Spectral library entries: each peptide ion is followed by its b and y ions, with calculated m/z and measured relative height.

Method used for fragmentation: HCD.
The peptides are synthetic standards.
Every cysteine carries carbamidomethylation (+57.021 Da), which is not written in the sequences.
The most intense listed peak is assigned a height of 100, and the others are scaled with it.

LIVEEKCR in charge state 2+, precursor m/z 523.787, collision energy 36
peak 175.119 / 8 (y1)
peak 227.175 / 29 (b2)
peak 296.647 / 2 (y4^2+)
peak 326.244 / 2 (b3)
peak 335.150 / 6 (y2)
peak 361.169 / 4 (y5^2+)
peak 410.703 / 20 (y6^2+)
peak 455.286 / 1 (b4)
peak 463.245 / 17 (y3)
peak 467.245 / 7 (y7^2+)
peak 592.287 / 31 (y4)
peak 721.330 / 53 (y5)
peak 820.398 / 100 (y6)
peak 933.482 / 8 (y7)

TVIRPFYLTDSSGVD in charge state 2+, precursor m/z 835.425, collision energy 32
peak 201.123 / 35 (b2)
peak 233.113 / 23 (y2)
peak 290.135 / 6 (y3)
peak 314.207 / 4 (b3)
peak 377.167 / 5 (y4)
peak 439.250 / 9 (b7^2+)
peak 464.199 / 4 (y5)
peak 470.309 / 46 (b4)
peak 495.792 / 19 (b8^2+)
peak 546.316 / 17 (b9^2+)
peak 567.361 / 2 (b5)
peak 603.830 / 10 (b10^2+)
peak 647.346 / 8 (b11^2+)
peak 680.273 / 6 (y7)
peak 714.430 / 24 (b6)
peak 719.372 / 2 (b13^2+)
peak 793.357 / 2 (y8)
peak 877.493 / 86 (b7)
peak 990.577 / 100 (b8)
peak 1091.625 / 43 (b9)
peak 1200.542 / 2 (y11)
peak 1206.652 / 88 (b10)
peak 1293.684 / 20 (b11)
peak 1356.643 / 6 (y12)
peak 1380.716 / 24 (b12)
peak 1437.737 / 93 (b13)
peak 1469.727 / 9 (y13)

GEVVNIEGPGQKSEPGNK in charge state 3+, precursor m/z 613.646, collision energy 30
peak 147.113 / 18 (y1)
peak 187.071 / 58 (b2)
peak 286.140 / 49 (b3)
peak 385.208 / 6 (b4)
peak 415.230 / 45 (y4)
peak 521.270 / 14 (y10^2+)
peak 549.781 / 47 (y11^2+)
peak 631.305 / 11 (y6)
peak 670.844 / 39 (y13^2+)
peak 727.865 / 100 (y14^2+)
peak 777.400 / 88 (y15^2+)
peak 826.934 / 25 (y16^2+)
peak 1041.532 / 12 (y10)
peak 1098.554 / 20 (y11)
peak 1227.596 / 8 (y12)

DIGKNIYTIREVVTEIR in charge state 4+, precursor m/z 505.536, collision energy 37
peak 175.119 / 28 (y1)
peak 229.118 / 13 (b2)
peak 259.650 / 5 (y4^2+)
peak 288.203 / 68 (y2)
peak 414.235 / 6 (b4)
peak 417.246 / 14 (y3)
peak 423.240 / 1 (y7^2+)
peak 501.284 / 8 (b13^3+)
peak 501.291 / 8 (y8^2+)
peak 518.293 / 46 (y4)
peak 528.278 / 15 (b5)
peak 557.833 / 16 (y9^2+)
peak 578.668 / 3 (y14^3+)
peak 587.833 / 3 (b10^2+)
peak 597.676 / 5 (y15^3+)
peak 608.356 / 100 (y10^2+)
peak 617.362 / 10 (y5)
peak 641.362 / 19 (b6)
peak 652.354 / 9 (b11^2+)
peak 689.888 / 66 (y11^2+)
peak 701.888 / 4 (b12^2+)
peak 716.430 / 5 (y6)
peak 746.430 / 29 (y12^2+)
peak 751.422 / 3 (b13^2+)
peak 803.452 / 68 (y13^2+)
peak 845.473 / 6 (y7)

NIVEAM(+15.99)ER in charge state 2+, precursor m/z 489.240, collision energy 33
peak 175.119 / 16 (y1)
peak 228.134 / 38 (b2)
peak 304.162 / 4 (y2)
peak 327.203 / 9 (b3)
peak 375.676 / 1 (y6^2+)
peak 432.218 / 1 (y7^2+)
peak 451.197 / 5 (y3)
peak 522.234 / 27 (y4)
peak 651.277 / 57 (y5)
peak 750.345 / 100 (y6)
peak 863.429 / 1 (y7)

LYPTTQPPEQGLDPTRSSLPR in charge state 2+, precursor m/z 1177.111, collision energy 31
peak 175.119 / 3 (y1)
peak 272.172 / 6 (y2)
peak 277.155 / 3 (b2)
peak 374.207 / 1 (b3)
peak 385.256 / 2 (y3)
peak 472.288 / 2 (y4)
peak 559.320 / 4 (y5)
peak 576.303 / 1 (b5)
peak 663.860 / 6 (y12^2+)
peak 704.361 / 6 (b6)
peak 715.421 / 1 (y6)
peak 801.414 / 2 (b7)
peak 825.434 / 17 (y15^2+)
peak 889.463 / 2 (y16^2+)
peak 898.467 / 1 (b8)
peak 913.521 / 100 (y8)
peak 939.987 / 2 (y17^2+)
peak 1027.510 / 1 (b9)
peak 1028.548 / 2 (y9)
peak 1039.037 / 18 (y19^2+)
peak 1120.569 / 3 (y20^2+)
peak 1326.712 / 3 (y12)
peak 1440.701 / 11 (b13)
peak 1649.861 / 7 (y15)

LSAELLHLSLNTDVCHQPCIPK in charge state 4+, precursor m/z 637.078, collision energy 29
peak 147.113 / 20 (y1)
peak 201.123 / 59 (b2)
peak 244.166 / 64 (y2)
peak 401.203 / 12 (b4)
peak 439.261 / 3 (b8^2+)
peak 440.229 / 9 (y7^2+)
peak 514.287 / 5 (b5)
peak 517.280 / 4 (y4)
peak 569.778 / 12 (y9^2+)
peak 596.340 / 9 (b11^2+)
peak 614.333 / 33 (y5)
peak 640.314 / 22 (y16^3+)
peak 677.816 / 7 (y11^2+)
peak 678.008 / 6 (y17^3+)
peak 704.378 / 6 (b13^2+)
peak 715.703 / 15 (y18^3+)
peak 734.837 / 12 (y12^2+)
peak 758.717 / 14 (y19^3+)
peak 782.396 / 81 (y20^3+)
peak 791.379 / 12 (y13^2+)
peak 800.400 / 12 (b21^3+)
peak 811.407 / 100 (y21^3+)
peak 834.895 / 18 (y14^2+)
peak 891.437 / 22 (y15^2+)
peak 959.967 / 19 (y16^2+)
peak 1039.481 / 7 (y8)

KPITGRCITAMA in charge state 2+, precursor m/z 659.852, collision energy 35
peak 221.095 / 27 (y2)
peak 226.155 / 22 (b2)
peak 339.239 / 13 (b3)
peak 514.289 / 27 (b9^2+)
peak 549.808 / 29 (b10^2+)
peak 615.328 / 24 (b11^2+)
peak 879.418 / 16 (y8)
peak 926.524 / 7 (b8)
peak 980.465 / 53 (y9)
peak 1093.549 / 47 (y10)
peak 1098.609 / 11 (b10)
peak 1190.602 / 100 (y11)

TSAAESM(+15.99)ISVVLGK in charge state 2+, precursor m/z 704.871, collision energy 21
peak 147.113 / 10 (y1)
peak 189.087 / 18 (b2)
peak 204.134 / 86 (y2)
peak 260.124 / 37 (b3)
peak 317.218 / 73 (y3)
peak 331.161 / 44 (b4)
peak 416.287 / 52 (y4)
peak 460.204 / 44 (b5)
peak 475.273 / 2 (y9^2+)
peak 515.355 / 15 (y5)
peak 539.794 / 7 (y10^2+)
peak 547.236 / 8 (b6)
peak 575.313 / 19 (y11^2+)
peak 602.387 / 46 (y6)
peak 610.831 / 77 (y12^2+)
peak 654.347 / 14 (y13^2+)
peak 694.271 / 13 (b7)
peak 715.471 / 29 (y7)
peak 807.355 / 21 (b8)
peak 862.507 / 25 (y8)
peak 894.387 / 7 (b9)
peak 949.539 / 100 (y9)
peak 993.456 / 12 (b10)
peak 1078.581 / 67 (y10)
peak 1092.524 / 27 (b11)
peak 1149.618 / 44 (y11)
peak 1205.608 / 25 (b12)
peak 1220.656 / 17 (y12)
peak 1262.630 / 3 (b13)